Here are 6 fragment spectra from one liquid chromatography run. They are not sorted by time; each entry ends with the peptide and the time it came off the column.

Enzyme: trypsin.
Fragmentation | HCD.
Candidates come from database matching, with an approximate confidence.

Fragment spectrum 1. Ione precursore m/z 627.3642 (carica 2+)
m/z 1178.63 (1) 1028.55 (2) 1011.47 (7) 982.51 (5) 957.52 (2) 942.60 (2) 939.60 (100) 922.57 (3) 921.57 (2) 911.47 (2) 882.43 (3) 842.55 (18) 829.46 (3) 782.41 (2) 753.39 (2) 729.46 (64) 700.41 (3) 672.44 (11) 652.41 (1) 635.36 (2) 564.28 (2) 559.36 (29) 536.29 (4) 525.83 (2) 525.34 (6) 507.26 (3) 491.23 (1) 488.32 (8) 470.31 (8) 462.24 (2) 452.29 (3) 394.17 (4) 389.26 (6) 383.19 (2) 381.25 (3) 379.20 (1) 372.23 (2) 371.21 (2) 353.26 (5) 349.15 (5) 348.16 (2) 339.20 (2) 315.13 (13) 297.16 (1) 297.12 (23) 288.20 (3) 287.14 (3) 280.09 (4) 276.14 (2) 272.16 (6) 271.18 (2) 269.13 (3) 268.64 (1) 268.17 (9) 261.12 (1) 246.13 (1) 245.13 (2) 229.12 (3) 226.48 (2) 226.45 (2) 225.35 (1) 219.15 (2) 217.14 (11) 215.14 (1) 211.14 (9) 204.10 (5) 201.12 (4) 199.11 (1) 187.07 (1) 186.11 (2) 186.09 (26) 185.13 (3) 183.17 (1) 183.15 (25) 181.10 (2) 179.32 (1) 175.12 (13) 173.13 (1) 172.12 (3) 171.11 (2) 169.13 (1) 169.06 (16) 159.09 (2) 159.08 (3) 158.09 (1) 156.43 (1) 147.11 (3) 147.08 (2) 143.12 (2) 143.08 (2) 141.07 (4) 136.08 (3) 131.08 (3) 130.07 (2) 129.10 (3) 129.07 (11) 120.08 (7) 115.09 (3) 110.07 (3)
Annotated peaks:
ion	m/z
y1 +R	175.12
y2 +L	288.20
y3 +T	389.26
y4 +V	488.32
y5 +A	559.36
y6 +I	672.44
y7 +G	729.46
y8 +L	842.55
y9 +P	939.60
y9++	470.31
b2 +EG	187.07
b3 +Q	315.13
y1-NH3	158.09
y2-NH3	271.18
y3-NH3	372.23
y9-NH3	922.57
b2-H2O	169.06
b3-H2O	297.12
b4-H2O	394.17
b5-H2O	507.26
b6-H2O	564.28
a2	159.08
a3	287.14
internal LG-CO	143.12
internal LG	171.11
internal VT-CO	173.13
internal PL-CO	183.15
internal IA	185.13
internal GQ	186.09
internal VT	201.12
internal PL	211.14
internal TL	215.14
internal PLG	268.17
internal AVT	272.16
internal QPL	339.20
internal PLGI	381.25
internal PLGIA	452.29
Best candidate: EGQPLGIAVTLR
Match probability: 99%
RT (min): 49.3

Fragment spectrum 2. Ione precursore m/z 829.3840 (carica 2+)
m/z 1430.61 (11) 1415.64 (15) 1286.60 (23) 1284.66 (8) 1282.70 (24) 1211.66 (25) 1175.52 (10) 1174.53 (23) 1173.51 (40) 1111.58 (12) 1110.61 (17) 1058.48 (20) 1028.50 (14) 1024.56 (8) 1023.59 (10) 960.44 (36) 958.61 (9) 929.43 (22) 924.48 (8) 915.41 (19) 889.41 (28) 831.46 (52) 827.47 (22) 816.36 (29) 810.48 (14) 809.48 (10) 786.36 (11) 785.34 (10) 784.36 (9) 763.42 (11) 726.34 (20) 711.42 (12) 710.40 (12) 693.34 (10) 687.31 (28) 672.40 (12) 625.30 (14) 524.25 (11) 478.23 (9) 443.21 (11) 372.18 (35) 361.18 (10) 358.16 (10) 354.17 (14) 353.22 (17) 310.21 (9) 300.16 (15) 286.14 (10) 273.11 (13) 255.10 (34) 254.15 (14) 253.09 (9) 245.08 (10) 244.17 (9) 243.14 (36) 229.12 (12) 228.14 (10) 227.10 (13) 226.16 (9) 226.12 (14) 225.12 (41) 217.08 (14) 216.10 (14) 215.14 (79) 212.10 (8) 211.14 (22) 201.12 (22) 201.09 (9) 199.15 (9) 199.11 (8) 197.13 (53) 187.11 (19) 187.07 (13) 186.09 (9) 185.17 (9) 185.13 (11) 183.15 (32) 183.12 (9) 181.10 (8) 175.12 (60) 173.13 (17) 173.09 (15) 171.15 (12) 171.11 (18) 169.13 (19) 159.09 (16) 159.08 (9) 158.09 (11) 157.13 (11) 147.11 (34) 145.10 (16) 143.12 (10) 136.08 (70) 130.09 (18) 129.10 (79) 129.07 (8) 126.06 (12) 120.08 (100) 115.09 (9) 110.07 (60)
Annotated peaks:
ion	m/z
y1 +R	175.12
y3 +GE	361.18
y4 +Y	524.25
y5 +Y	687.31
y6 +E	816.36
y7 +L	929.43
y8 +E	1058.48
y9 +D	1173.51
y10 +L	1286.60
y11 +E	1415.64
b2 +EL	243.14
b3 +E	372.18
y1-NH3	158.09
b2-H2O	225.12
b3-H2O	354.17
a2	215.14
internal ELD	358.16
imm. Y	136.08
Best candidate: ELELDELEYYGER
Match probability: 99%
RT (min): 60.7

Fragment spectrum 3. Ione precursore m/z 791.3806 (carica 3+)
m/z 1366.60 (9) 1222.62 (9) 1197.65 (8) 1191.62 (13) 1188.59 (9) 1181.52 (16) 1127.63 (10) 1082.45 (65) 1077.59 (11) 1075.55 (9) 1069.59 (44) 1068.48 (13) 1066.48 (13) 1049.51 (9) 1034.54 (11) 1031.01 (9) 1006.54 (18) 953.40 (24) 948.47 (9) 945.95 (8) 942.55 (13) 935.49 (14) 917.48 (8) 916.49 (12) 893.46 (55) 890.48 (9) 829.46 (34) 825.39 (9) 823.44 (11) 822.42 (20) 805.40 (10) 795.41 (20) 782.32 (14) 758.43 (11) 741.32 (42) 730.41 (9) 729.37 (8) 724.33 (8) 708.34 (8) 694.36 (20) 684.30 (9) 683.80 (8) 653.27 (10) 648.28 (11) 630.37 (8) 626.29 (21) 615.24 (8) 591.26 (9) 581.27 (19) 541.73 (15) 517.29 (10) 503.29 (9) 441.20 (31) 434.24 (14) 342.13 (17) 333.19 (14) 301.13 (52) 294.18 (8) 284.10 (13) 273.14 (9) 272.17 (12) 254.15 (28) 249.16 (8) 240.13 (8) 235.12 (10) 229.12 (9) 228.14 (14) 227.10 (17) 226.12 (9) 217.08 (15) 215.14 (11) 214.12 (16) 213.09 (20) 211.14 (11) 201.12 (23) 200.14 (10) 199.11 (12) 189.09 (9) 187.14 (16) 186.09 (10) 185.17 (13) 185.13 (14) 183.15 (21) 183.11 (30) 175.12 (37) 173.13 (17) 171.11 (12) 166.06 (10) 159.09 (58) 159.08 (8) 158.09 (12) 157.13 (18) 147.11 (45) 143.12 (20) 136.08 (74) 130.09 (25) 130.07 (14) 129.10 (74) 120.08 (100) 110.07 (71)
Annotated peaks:
ion	m/z
y1 +K	147.11
y2 +W	333.19
y3 +T	434.24
y4 +M(+15.99)	581.27
y5 +L	694.36
y6 +Q	822.42
y7 +A	893.46
y8 +L	1006.54
y9 +A	1077.59
y10 +N	1191.62
b2 +YH	301.13
b5 +PEV	626.29
b6 +D	741.32
b8 +PD	953.40
b9 +E	1082.45
b9++	541.73
b10 +V	1181.52
b10++	591.26
b11++ +N	648.28
b12 +A	1366.60
b12++	683.80
y1-H2O	129.10
y1-NH3	130.09
y5-CH4SO	630.37
y7-CH4SO	829.46
y8-CH4SO	942.55
a2	273.14
internal PDE	342.13
internal PEVD	441.20
imm. H	110.07
imm. Y	136.08
imm. W	159.09
b12++ 13C	684.30
Best candidate: YHPEVDPDEVNALAQLM(+15.99)TWK
Match probability: 99%
RT (min): 61.2

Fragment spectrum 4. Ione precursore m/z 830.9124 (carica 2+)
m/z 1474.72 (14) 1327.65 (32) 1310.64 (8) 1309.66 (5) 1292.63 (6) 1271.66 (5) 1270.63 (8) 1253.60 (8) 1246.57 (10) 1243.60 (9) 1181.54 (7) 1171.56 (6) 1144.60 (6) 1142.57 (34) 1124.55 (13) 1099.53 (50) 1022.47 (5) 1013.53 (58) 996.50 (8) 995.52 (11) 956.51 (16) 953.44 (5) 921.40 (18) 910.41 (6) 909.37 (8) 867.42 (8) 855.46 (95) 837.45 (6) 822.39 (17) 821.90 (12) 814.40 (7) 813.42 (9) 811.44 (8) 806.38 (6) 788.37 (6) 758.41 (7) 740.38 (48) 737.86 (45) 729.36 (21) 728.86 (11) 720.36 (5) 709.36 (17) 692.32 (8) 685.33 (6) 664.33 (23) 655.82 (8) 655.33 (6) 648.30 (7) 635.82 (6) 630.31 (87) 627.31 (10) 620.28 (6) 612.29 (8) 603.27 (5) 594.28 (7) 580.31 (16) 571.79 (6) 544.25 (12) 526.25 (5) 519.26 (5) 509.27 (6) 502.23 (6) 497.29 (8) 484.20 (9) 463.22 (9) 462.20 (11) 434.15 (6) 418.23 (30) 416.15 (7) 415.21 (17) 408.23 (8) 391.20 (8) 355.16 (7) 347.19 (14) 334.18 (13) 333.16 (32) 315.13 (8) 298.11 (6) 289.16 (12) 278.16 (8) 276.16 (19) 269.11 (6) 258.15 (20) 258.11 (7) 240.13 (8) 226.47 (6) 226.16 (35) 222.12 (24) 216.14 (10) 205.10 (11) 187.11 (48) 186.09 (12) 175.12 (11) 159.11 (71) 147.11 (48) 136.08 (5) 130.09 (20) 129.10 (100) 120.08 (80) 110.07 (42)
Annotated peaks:
ion	m/z
y1 +K	147.11
y2 +E	276.16
y3 +A	347.19
y4 +A	418.23
y6 +PD	630.31
y7 +K	758.41
y8 +P	855.46
y9 +T	956.51
y10 +G	1013.53
y11 +E	1142.57
y11++	571.79
y12 +Q	1270.63
y12++	635.82
y13 +G	1327.65
y13++	664.33
y14 +F	1474.72
y14++	737.86
b2 +SV	187.11
b3 +F	334.18
b4 +G	391.20
b5 +Q	519.26
b6 +E	648.30
b8 +GT	806.38
b12	1243.60
y1-H2O	129.10
y1-NH3	130.09
y2-H2O	258.15
y6-H2O	612.29
y8-H2O	837.45
y10-H2O	995.52
y10-NH3	996.50
y11-H2O	1124.55
y12-NH3	1253.60
y12-NH3++	627.31
y13-H2O	1309.66
y13-NH3	1310.64
y13-H2O++	655.33
y13-NH3++	655.82
y14-H2O++	728.86
y14-NH3++	729.36
b5-NH3	502.23
a2	159.11
precursor-H2O++	821.90
internal GQ	186.09
internal FG	205.10
internal PK	226.16
internal QE	258.11
internal GQE	315.13
internal FGQ	333.16
internal PDAA	355.16
internal FGQE	462.20
internal PKPDA	509.27
internal PKPDAA	580.31
imm. F	120.08
Best candidate: SVFGQEGTPKPDAAEK
Match probability: 99%
RT (min): 21.7

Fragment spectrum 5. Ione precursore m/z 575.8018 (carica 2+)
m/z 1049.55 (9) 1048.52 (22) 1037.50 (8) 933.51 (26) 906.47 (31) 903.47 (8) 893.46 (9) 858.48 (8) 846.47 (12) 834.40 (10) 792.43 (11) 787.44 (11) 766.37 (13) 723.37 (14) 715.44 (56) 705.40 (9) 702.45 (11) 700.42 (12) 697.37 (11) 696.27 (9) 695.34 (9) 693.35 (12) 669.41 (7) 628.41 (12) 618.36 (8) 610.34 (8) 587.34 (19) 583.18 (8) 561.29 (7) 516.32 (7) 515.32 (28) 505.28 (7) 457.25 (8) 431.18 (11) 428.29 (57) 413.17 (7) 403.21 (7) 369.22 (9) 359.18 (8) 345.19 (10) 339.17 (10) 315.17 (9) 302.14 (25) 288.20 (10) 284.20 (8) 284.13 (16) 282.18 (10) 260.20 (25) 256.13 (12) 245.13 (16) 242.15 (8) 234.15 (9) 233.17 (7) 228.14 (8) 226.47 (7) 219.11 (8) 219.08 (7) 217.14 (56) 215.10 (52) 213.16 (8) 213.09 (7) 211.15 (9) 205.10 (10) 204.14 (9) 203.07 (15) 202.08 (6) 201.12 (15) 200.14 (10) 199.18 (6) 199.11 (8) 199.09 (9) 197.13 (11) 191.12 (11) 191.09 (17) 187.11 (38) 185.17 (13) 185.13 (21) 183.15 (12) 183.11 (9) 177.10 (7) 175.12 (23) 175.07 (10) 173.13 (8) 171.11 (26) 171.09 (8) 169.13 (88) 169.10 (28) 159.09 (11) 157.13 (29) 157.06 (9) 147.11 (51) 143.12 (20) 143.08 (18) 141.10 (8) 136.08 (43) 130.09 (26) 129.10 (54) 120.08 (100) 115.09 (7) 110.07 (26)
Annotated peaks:
ion	m/z
y1 +K	147.11
y2 +L	260.20
y4 +NM	505.28
y5 +L	618.36
y6 +S	705.40
y7 +S	792.43
y8 +N	906.47
b2 +LM	245.13
b3 +N	359.18
y1-H2O	129.10
y1-NH3	130.09
a2	217.14
Best candidate: LMNSSLNMLK
Match probability: 99%
RT (min): 38.3

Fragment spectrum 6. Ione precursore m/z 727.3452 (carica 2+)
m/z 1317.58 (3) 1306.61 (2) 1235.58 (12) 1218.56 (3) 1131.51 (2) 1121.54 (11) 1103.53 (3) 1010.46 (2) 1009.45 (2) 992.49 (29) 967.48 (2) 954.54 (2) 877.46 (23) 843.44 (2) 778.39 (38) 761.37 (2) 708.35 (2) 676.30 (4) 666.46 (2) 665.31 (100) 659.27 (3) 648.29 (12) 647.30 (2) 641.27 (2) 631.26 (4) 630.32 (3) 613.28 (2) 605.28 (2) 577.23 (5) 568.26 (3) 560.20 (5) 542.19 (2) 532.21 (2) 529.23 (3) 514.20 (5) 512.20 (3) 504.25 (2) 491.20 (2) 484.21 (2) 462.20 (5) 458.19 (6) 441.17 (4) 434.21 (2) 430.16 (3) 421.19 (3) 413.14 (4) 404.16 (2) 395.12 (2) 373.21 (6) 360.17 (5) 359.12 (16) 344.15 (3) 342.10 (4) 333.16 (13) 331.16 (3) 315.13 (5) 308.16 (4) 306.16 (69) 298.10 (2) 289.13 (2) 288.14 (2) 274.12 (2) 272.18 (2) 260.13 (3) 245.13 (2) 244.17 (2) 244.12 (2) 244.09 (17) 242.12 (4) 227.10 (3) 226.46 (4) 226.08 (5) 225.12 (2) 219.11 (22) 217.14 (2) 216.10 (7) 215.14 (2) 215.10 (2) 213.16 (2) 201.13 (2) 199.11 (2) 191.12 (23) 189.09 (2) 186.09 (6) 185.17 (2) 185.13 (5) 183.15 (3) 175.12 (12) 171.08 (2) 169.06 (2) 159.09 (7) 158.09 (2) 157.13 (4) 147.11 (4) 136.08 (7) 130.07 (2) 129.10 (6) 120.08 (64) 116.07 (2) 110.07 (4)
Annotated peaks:
ion	m/z
y1 +R	175.12
y2 +M	306.16
y3 +D	421.19
y4 +F	568.26
y5 +P	665.31
y6 +I	778.39
y7 +V	877.46
y8 +D	992.49
y9 +E	1121.54
y10 +N	1235.58
y11 +A	1306.61
b2 +FA	219.11
b3 +N	333.16
b4 +E	462.20
b5 +D	577.23
b6 +V	676.30
y1-NH3	158.09
y2-NH3	289.13
y3-NH3	404.16
y5-H2O	647.30
y5-NH3	648.29
y6-NH3	761.37
y9-H2O	1103.53
y10-NH3	1218.56
b5-NH3	560.20
b6-NH3	659.27
b10-NH3	1131.51
a2	191.12
internal VI-CO	185.17
internal AN	186.09
internal VI	213.16
internal DV	215.10
internal NE-CO	216.10
internal PF-CO	217.14
internal NE-H2O	226.08
internal NE	244.09
internal PF	245.13
internal ANE	315.13
internal NED	359.12
internal ANED	430.16
internal NEDV	458.19
internal PFDM	491.20
imm. F	120.08
Best candidate: FANEDVIPFDMR
Match probability: 99%
RT (min): 59.2